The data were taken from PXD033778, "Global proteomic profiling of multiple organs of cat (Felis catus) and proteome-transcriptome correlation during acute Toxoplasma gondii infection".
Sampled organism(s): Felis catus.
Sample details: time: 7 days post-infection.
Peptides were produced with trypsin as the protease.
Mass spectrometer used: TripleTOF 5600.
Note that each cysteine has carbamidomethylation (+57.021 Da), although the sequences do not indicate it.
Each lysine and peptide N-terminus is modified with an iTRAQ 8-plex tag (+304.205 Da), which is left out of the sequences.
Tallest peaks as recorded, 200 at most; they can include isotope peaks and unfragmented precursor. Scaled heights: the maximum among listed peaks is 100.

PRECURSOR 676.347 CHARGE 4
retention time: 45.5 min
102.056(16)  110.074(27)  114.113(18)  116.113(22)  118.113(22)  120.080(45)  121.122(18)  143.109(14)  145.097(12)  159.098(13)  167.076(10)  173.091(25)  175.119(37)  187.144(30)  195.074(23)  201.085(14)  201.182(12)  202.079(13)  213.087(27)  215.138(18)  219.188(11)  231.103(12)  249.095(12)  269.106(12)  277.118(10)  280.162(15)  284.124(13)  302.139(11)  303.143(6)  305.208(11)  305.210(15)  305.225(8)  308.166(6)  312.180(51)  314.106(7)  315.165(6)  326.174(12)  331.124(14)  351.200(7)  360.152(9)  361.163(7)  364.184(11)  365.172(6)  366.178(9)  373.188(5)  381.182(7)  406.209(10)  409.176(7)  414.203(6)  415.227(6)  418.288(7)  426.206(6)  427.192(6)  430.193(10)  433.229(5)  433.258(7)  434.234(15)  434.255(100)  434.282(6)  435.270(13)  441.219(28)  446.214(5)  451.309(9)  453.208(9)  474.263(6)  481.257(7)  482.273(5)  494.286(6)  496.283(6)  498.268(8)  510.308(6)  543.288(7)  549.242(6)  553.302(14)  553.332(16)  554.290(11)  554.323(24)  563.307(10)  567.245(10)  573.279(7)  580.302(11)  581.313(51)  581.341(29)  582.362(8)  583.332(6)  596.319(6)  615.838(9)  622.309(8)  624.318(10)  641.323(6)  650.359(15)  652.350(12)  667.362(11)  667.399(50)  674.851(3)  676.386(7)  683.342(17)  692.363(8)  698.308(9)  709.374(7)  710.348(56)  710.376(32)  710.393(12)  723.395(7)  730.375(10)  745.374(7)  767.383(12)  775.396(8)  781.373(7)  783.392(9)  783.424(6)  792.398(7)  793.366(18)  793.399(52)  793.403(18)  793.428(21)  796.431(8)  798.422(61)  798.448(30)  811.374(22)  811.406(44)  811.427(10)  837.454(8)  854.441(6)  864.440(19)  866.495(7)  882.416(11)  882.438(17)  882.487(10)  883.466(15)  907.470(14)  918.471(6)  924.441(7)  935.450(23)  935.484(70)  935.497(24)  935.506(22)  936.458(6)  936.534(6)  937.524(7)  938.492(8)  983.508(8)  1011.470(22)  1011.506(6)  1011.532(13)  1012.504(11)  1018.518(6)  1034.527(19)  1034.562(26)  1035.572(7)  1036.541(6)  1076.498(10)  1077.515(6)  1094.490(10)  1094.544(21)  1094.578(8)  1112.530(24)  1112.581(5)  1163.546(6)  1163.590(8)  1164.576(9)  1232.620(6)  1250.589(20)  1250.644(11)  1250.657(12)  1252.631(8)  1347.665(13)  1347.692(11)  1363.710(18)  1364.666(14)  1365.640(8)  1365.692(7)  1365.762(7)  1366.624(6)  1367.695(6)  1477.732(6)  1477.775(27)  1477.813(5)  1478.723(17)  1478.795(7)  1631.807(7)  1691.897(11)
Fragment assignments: imm(E) at 102.056; imm(H) at 110.074; reporter ion at 114.113; reporter ion at 116.113; reporter ion at 118.113; reporter ion at 121.122; internal-TA-CO at 145.097; internal-TA at 173.091; y1 at 175.119; internal-TL-CO at 187.144; internal-AE at 201.085; internal-TL at 215.138; internal-HM at 269.106; internal-FE at 277.118; tag ion at 305.210; y2 at 312.180; internal-LNS at 315.165; internal-NSE at 331.124; internal-EVH at 366.178; internal-NSEV at 430.193; b1 at 434.255; y3 at 441.219; internal-SEVH at 453.208; internal-VHML at 481.257; a2 at 553.332; b2-H2O at 563.307; b2 at 581.313; y5-NH3 at 650.359; y5 at 667.399; b3-H2O at 692.363; b3 at 710.376; y12-H2O 2+ at 730.375; a4 at 783.424; b4-H2O at 793.403; y6 at 798.422; b4 at 811.406; y14-H2O 2+ at 837.454; b5-H2O at 864.440; b5 at 882.438; y7-NH3 at 918.471; y7 at 935.484; b6 at 1011.506; b15 2+ at 1018.518; y8 at 1034.562; y8 isotope at 1035.572; b7-H2O at 1094.544; b7 at 1112.530; y9 at 1163.590; y10-H2O at 1232.620; y10 at 1250.644; y11-NH3 at 1347.665; y11 at 1364.666; y12 at 1477.775; y14 at 1691.897
Sequence: EFETAETLLNSEVHMLLEHR, very strong, 99%
Calculated monoisotopic mass: 2701.3688 Da
Observed mass: 2701.359 Da